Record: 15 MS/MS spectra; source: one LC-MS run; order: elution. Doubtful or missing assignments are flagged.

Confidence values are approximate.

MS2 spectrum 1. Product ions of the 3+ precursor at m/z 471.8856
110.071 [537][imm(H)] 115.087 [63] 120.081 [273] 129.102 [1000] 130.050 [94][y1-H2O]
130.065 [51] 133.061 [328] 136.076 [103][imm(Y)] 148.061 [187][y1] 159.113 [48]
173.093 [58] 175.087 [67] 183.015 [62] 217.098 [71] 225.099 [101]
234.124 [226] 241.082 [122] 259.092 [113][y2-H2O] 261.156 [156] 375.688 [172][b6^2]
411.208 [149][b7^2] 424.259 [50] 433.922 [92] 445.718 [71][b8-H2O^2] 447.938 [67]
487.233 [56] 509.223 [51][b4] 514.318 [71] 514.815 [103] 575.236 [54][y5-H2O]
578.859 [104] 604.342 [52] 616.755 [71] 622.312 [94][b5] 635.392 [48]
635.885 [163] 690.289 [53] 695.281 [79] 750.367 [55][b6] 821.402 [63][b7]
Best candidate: HYHAIQASTQEE
Estimated confidence: 90%
Precursor mass error: +2.1 ppm; Intensity explained: 32%; Bond coverage: 5 of 11; From protein: Aldehyde dehydrogenase family 16 member A1 (ALDH16A1, Q8IZ83); Organism: Homo sapiens; Precursor neutral mass: 1412.635 Da

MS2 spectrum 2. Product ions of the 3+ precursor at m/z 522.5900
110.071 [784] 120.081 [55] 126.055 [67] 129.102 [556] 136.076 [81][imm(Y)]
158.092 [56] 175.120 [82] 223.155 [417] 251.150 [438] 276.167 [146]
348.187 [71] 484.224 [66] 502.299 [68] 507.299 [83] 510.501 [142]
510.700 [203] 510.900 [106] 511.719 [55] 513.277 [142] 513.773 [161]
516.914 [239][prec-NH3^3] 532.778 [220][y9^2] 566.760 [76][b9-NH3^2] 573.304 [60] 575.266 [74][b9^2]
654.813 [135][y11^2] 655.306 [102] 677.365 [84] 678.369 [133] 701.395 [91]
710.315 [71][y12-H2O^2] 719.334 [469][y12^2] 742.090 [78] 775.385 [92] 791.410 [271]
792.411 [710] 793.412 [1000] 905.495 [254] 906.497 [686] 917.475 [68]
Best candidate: KEEDGRYRDPTTV
Estimated confidence: 90%
Precursor mass error: +0.0 ppm; Intensity explained: 16%; Bond coverage: 4 of 12; From protein: Serine/threonine-protein phosphatase 2A 55 kDa regulatory subunit B alpha isoform (PPP2R2A, P63151); Organism: Homo sapiens; Precursor neutral mass: 1564.748 Da

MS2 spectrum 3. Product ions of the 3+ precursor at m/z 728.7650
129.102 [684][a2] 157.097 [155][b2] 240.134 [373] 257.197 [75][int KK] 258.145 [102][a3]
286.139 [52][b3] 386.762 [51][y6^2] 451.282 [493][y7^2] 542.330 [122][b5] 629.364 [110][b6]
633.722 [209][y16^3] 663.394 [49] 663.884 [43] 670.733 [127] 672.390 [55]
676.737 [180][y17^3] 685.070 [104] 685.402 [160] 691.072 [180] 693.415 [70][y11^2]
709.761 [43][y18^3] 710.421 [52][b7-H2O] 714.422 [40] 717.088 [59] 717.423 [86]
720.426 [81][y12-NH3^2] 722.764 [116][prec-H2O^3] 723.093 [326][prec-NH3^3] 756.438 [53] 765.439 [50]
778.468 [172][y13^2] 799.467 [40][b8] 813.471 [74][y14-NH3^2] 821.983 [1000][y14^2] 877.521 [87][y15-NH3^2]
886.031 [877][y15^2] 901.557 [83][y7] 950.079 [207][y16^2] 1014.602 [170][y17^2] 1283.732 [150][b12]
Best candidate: GVEKKSVAKLQDERTVRKI
Estimated confidence: 90%
Precursor mass error: -0.8 ppm; Intensity explained: 81%; Bond coverage: 9 of 18; Precursor neutral mass: 2183.273 Da

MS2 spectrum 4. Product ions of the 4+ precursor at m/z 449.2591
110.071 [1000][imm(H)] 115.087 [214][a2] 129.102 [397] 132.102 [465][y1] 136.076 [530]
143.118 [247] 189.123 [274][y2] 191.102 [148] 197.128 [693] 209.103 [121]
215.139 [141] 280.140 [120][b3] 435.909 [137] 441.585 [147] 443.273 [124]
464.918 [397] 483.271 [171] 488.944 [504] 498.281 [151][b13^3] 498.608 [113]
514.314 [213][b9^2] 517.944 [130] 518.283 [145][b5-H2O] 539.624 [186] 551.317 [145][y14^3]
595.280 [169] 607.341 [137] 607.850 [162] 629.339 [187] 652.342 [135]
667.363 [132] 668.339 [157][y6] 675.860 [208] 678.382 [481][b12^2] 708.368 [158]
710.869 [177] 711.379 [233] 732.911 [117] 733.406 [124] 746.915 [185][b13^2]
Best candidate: AAHQKKILHVDNHIGI
Estimated confidence: 99%
Precursor mass error: +0.7 ppm; Intensity explained: 37%; Bond coverage: 8 of 15; From protein: Proteasome subunit alpha type-1 (PSMA1, P25786); Organism: Homo sapiens; Precursor neutral mass: 1793.007 Da

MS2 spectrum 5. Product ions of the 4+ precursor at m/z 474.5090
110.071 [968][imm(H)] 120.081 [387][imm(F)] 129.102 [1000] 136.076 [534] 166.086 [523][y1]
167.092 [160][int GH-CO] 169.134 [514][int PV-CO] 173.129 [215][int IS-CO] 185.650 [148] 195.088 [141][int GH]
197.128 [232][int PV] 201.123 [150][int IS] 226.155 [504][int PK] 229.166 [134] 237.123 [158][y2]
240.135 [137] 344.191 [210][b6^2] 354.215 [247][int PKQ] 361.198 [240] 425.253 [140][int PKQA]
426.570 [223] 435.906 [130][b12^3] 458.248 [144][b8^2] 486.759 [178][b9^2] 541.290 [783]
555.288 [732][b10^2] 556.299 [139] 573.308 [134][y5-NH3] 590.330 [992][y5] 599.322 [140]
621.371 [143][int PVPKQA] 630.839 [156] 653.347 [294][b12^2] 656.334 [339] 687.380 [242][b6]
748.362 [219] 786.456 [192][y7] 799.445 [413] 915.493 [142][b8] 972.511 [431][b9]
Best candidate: RKISSDLDGHPVPKQAF
Estimated confidence: 90%
Precursor mass error: +0.4 ppm; Intensity explained: 64%; Bond coverage: 7 of 16; From protein: Transketolase (TKT, P29401); Organism: Homo sapiens; Precursor neutral mass: 1894.007 Da

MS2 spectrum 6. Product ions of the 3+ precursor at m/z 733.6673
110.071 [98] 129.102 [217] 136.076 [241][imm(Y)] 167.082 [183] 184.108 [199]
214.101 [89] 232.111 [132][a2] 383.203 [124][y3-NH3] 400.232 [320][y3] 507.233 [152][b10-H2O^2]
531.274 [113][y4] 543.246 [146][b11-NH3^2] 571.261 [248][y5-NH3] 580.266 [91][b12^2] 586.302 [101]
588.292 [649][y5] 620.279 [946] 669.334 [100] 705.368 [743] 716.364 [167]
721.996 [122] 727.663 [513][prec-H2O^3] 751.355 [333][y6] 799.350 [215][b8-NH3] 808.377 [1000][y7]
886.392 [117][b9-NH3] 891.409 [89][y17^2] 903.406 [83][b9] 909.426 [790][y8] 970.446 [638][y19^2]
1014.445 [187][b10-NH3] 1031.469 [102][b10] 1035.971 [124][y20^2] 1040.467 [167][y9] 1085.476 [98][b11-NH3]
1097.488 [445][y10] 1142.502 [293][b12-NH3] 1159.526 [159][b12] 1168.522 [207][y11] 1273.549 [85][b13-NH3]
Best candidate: QMGTNRGASQAGMTGYGMPRQ
Estimated confidence: 99%
Precursor mass error: +1.0 ppm; Intensity explained: 73%; Bond coverage: 13 of 20; From protein: Transgelin-2 (TAGLN2, P37802); Organism: Homo sapiens; Precursor neutral mass: 2197.980 Da

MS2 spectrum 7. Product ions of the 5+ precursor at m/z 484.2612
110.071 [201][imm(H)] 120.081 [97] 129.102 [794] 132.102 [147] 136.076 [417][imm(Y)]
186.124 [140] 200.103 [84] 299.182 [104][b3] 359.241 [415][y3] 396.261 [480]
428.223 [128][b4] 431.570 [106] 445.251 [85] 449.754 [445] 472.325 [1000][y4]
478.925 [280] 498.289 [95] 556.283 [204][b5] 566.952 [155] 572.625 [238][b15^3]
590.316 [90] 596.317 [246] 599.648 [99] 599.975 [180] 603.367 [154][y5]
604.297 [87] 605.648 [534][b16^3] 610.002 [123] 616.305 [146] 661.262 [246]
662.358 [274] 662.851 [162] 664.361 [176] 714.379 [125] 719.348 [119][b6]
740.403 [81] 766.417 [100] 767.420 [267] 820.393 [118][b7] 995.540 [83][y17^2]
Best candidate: RAAEQYTPKAKYHGNVMLLRA
Estimated confidence: 90%
Precursor mass error: -4.2 ppm; Intensity explained: 41%; Bond coverage: 9 of 20; From protein: Fatty acid synthase (FASN, P49327); Organism: Homo sapiens; Precursor neutral mass: 2416.270 Da

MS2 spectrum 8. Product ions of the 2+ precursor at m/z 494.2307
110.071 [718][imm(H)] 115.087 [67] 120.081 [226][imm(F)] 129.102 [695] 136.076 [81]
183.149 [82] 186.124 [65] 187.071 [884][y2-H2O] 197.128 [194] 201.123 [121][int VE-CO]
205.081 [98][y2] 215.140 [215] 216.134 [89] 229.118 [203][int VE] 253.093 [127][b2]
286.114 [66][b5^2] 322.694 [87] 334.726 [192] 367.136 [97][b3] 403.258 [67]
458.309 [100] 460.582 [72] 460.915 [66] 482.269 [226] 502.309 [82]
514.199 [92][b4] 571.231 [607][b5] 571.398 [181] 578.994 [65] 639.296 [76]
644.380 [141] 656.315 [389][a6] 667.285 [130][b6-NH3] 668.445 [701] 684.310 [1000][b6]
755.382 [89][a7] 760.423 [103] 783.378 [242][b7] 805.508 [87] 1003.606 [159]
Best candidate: HDNFGIVEG
Estimated confidence: 99%
Precursor mass error: +1.1 ppm; Intensity explained: 57%; Bond coverage: 6 of 8; From protein: Glyceraldehyde-3-phosphate dehydrogenase (GAPDH, P04406); Organism: Homo sapiens; Precursor neutral mass: 986.447 Da

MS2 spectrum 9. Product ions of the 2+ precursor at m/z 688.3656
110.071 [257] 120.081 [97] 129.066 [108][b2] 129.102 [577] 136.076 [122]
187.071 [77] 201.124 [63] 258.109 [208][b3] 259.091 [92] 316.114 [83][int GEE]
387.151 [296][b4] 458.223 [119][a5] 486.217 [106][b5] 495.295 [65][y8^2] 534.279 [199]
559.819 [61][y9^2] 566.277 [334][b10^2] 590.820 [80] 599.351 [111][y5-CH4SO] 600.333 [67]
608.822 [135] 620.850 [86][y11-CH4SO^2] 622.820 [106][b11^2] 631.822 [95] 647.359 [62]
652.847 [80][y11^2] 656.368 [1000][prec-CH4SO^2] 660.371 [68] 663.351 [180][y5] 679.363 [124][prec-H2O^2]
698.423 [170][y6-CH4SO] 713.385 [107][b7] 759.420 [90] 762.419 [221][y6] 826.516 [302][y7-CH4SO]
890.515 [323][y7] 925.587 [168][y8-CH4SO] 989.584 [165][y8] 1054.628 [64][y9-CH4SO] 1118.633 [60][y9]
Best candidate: AGEEVKVRM[+15.9949]DLL
Estimated confidence: 99%
Precursor mass error: -0.8 ppm; Intensity explained: 69%; Bond coverage: 9 of 11; From protein: Protein-glutamine gamma-glutamyltransferase 2 (TGM2, P21980); Organism: Homo sapiens; Precursor neutral mass: 1374.717 Da

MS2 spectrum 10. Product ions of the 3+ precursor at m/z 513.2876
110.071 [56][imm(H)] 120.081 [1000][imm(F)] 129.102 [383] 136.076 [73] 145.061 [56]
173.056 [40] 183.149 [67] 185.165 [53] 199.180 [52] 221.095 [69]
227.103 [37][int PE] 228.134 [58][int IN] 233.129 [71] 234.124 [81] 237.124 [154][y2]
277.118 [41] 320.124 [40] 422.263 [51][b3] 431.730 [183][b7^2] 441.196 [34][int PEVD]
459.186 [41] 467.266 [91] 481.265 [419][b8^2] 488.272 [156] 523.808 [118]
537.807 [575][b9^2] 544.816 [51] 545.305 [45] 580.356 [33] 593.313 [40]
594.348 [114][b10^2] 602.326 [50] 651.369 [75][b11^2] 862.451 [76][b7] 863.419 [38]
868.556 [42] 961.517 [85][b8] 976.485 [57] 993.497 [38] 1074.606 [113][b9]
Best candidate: RKHPEVDVLINFA
Estimated confidence: 99%
Precursor mass error: -0.2 ppm; Intensity explained: 62%; Bond coverage: 6 of 12; From protein: ATP-citrate synthase (ACLY, P53396); Organism: Homo sapiens; Precursor neutral mass: 1536.841 Da

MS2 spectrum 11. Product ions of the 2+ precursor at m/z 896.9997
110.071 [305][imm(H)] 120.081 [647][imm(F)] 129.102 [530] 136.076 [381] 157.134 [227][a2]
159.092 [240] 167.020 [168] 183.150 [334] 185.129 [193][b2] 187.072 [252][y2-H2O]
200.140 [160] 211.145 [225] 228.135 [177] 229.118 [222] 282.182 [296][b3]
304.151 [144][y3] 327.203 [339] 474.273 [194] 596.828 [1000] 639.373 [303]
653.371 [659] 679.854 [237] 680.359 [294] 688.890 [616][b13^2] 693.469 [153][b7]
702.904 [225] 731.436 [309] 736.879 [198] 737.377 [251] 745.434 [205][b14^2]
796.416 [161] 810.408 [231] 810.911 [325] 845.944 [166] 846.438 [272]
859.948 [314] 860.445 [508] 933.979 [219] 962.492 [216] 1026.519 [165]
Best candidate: LAPLAKVIHDNFGIVEG
Estimated confidence: 90%
Precursor mass error: -1.9 ppm; Intensity explained: 25%; Bond coverage: 5 of 16; From protein: Glyceraldehyde-3-phosphate dehydrogenase (GAPDH, P04406); Organism: Homo sapiens; Precursor neutral mass: 1791.985 Da

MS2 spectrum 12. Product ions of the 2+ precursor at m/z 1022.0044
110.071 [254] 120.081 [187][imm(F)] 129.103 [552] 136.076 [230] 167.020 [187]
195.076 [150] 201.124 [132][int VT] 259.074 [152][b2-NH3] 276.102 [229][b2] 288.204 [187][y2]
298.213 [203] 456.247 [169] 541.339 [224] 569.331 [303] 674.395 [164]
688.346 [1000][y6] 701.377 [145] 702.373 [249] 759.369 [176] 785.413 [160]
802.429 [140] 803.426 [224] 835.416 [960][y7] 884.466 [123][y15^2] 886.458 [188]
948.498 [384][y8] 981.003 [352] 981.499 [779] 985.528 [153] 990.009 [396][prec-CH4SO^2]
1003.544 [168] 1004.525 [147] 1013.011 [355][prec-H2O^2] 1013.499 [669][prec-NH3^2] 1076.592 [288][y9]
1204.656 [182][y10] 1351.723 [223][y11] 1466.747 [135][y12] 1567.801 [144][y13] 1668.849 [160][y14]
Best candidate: QM[+15.9949]VTTDFQKIFPMGDRL
Estimated confidence: 99%
Precursor mass error: -1.1 ppm; Intensity explained: 53%; Bond coverage: 11 of 16; From protein: Proteasome subunit beta type-3 (PSMB3, P49720); Organism: Homo sapiens; Precursor neutral mass: 2041.994 Da

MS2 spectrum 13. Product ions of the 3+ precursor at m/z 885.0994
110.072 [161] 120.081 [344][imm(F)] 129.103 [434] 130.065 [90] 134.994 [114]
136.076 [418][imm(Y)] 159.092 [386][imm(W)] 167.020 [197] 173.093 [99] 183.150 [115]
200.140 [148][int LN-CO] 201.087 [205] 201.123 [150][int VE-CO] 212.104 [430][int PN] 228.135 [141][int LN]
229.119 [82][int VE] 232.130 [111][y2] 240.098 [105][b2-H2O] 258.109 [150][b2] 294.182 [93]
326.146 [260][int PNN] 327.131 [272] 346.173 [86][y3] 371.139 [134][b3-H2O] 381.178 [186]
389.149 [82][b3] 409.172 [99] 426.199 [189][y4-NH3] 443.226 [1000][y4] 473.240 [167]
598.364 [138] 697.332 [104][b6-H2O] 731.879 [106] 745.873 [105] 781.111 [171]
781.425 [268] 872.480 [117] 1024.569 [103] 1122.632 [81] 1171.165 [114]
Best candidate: EQMLNVQNKNSSYFVEWIPNNV
Estimated confidence: 60%
Precursor neutral mass: 2652.276 Da

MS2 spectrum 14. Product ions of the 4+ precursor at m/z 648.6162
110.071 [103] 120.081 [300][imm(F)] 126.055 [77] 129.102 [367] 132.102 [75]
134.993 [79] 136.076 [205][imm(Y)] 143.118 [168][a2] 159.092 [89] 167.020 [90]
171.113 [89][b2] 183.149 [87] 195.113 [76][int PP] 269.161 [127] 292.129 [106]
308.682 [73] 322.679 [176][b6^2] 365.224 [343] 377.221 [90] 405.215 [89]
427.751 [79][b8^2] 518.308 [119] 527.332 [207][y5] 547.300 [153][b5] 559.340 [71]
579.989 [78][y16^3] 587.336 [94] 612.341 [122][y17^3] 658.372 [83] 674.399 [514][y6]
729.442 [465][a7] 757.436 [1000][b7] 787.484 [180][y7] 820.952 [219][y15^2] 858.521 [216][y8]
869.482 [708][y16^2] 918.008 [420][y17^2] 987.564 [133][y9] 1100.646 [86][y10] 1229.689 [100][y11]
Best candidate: AVGRYPIPPPDAKELEAIFGRPVV
Estimated confidence: 99%
Precursor mass error: +3.3 ppm; Intensity explained: 73%; Bond coverage: 13 of 23; From protein: Dual specificity mitogen-activated protein kinase kinase 2 (MAP2K2, P36507); Organism: Homo sapiens; Precursor neutral mass: 2590.436 Da

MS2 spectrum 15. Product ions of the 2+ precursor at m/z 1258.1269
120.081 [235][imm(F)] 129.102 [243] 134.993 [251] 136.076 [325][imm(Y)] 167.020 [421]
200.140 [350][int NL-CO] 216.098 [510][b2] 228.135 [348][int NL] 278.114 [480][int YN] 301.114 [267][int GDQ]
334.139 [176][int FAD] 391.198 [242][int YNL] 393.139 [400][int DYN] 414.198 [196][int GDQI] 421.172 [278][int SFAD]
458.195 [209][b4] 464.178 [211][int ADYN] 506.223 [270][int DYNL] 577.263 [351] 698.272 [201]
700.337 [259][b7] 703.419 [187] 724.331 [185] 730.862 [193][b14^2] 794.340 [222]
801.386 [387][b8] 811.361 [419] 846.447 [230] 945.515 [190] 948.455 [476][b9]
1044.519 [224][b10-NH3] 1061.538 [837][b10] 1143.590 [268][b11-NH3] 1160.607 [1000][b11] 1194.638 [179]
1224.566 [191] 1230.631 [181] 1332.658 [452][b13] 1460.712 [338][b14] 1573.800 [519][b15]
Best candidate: SQNQGGKTFIVGDQISFADYNLL
Estimated confidence: 90%
Precursor mass error: +0.1 ppm; Intensity explained: 73%; Bond coverage: 10 of 22; From protein: Glutathione S-transferase P (GSTP1, P09211); Organism: Homo sapiens; Precursor neutral mass: 2514.239 Da

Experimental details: The study covers Escherichia coli and Homo sapiens. Sample conditions: strain: A549; material: cells. Digestion enzyme: none used. The fragmentation method was HCD, and the measurements were made on Orbitrap Exploris 480.